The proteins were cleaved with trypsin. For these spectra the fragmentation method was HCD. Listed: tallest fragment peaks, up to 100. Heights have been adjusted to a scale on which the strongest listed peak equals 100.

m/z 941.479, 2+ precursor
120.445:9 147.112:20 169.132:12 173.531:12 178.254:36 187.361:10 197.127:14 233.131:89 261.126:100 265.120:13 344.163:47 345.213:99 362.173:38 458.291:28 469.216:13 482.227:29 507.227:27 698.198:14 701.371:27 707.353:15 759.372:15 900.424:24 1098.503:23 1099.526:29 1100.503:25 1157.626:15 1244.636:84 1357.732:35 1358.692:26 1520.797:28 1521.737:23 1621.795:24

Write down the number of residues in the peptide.
It has 16 residues.

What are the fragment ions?
| m/z | ion |
|---|---|
| 147.112 | y1 +K |
| 345.213 | y3 +PT |
| 458.291 | y4 +I |
| 701.371 | y6 +NE |
| 1157.626 | y10 |
| 1244.636 | y11 +S |
| 1357.732 | y12 +I |
| 1520.797 | y13 +Y |
| 261.126 | b2 +M(+15.99)L |
| 362.173 | b3 +T |
| 197.127 | b2-CH4SO |
| 344.163 | b3-H2O |
| 507.227 | b4-H2O |
| 707.353 | b6-H2O |
| 233.131 | a2 |
| 265.120 | int TY |

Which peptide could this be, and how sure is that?
M(+15.99)LTYISDDLLNEIPTK [99%]

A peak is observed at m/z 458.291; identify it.
The ion observed at m/z 458.291 is y4. It represents the last 4 residues (IPTK), charge 1+.

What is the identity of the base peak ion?
m/z 261.126, ion b2, the first 2 residues (ML), charge 1+.

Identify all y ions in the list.
y1, y3, y4, y6, y10, y11, y12 and y13.

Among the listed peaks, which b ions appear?
b2 and b3.